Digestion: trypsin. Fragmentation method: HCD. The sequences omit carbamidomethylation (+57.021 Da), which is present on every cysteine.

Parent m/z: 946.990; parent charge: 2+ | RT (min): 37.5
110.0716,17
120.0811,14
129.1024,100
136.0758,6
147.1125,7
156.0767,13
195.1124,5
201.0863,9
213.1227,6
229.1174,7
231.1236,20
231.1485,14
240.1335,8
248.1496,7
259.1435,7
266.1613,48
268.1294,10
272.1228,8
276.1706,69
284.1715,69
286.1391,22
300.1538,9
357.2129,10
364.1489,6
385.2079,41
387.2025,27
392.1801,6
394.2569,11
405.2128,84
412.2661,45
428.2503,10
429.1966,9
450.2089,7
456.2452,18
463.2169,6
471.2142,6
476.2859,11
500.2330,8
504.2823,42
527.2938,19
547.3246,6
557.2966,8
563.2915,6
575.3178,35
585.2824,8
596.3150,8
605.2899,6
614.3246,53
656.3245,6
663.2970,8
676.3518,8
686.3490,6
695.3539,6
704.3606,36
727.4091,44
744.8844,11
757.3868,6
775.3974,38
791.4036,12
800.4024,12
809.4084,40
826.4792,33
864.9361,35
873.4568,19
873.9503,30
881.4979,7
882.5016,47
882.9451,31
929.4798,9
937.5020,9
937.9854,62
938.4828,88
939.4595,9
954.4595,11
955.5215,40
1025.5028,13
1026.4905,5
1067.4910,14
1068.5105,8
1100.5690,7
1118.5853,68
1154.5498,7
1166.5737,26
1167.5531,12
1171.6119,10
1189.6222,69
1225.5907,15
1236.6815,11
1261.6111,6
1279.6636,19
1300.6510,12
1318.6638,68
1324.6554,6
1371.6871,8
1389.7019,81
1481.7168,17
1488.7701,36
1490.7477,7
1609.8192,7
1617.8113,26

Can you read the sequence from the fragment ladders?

Precursor neutral mass is 1891.965 Da (m/z 946.990, charge state 2+).

y ions read from the C-terminal end; the starting point is water plus a proton (19.018):
y1 147.1125: +128.0947 = K
y2 284.1715: +137.0590 = H
y3 412.2661: +128.0946 = K
y4 527.2938: +115.0277 = D
y5 614.3246: +87.0308 = S
y6 727.4091: +113.0845 = L/I
y7 826.4792: +99.0701 = V
y8 955.5215: +129.0423 = E
y9 1118.5853: +163.0638 = Y
y10 1189.6222: +71.0369 = A
y11 1318.6638: +129.0416 = E
y12 1389.7019: +71.0381 = A
y13 1488.7701: +99.0682 = V
y14 1617.8113: +129.0412 = E
Intact peptide (MH+) less the final y ion: 275.16 = a gap consistent with F + K

b series | from N-terminus | start H+ (1.007):
b2 276.1706: +275.1633 = a gap consistent with F + K
b3 405.2128: +129.0422 = E
b4 504.2823: +99.0695 = V
b5 575.3178: +71.0355 = A
b6 704.3606: +129.0428 = E
b7 775.3974: +71.0368 = A
b? 1166.5737: +391.1763 = a gap (residues unknown)
b? 1279.6636: +113.0899 = L/I
b? 1481.7168: +202.0532 = a gap consistent with D + S
b? 1609.8192: +128.1024 = K
From the final b ion to the full peptide (MH+, water subtracted): 265.14 = a gap consistent with H + K

So far the sequence reads [gap 275.1633]EVAEAYEVLSDKHK, with masses in place of the unread parts. Each L may be isoleucine.

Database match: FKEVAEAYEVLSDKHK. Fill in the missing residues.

275.1633 Da is FK, whose residues add up to 275.163.
Its calculated mass is 1891.968 Da, and the precursor gives 1891.965.

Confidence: 0.99
Assigned peaks: 147.1125 y1; 284.1715 y2; 412.2661 y3; 527.2938 y4; 614.3246 y5; 727.4091 y6; 826.4792 y7; 955.5215 y8; 1118.5853 y9; 1189.6222 y10; 1318.6638 y11; 1389.7019 y12; 695.3539 y12^2; 1488.7701 y13; 744.8844 y13^2; 1617.8113 y14; 809.4084 y14^2; 873.4568 y15^2; 276.1706 b2; 405.2128 b3; 504.2823 b4; 575.3178 b5; 704.3606 b6; 775.3974 b7; 1166.5737 b10; 1279.6636 b11; 1481.7168 b13; 1609.8192 b14; 129.1024 y1-18; 266.1613 y2-18; 394.2569 y3-18; 596.3150 y5-18; 937.5020 y8-18; 1100.5690 y9-18; 1171.6119 y10-18; 1300.6510 y11-18; 1371.6871 y12-18; 800.4024 y14-18^2; 259.1435 b2-17; 387.2025 b3-18; 686.3490 b6-18; 757.3868 b7-18; 864.9361 b15-18^2; 476.2859 a4; 547.3246 a5; 937.9854 precursor-18^2; 938.4828 precursor-17^2; 201.0863 AE internal; 229.1174 EV internal; 272.1228 AEA internal; 300.1538 EVA internal; 357.2129 KEV internal; 364.1489 EAY internal; 392.1801 YEV internal; 428.2503 KEVA internal; 429.1966 EVAE internal; 463.2169 AYEV internal; 110.0716 immonium H; 120.0811 immonium F; 136.0758 immonium Y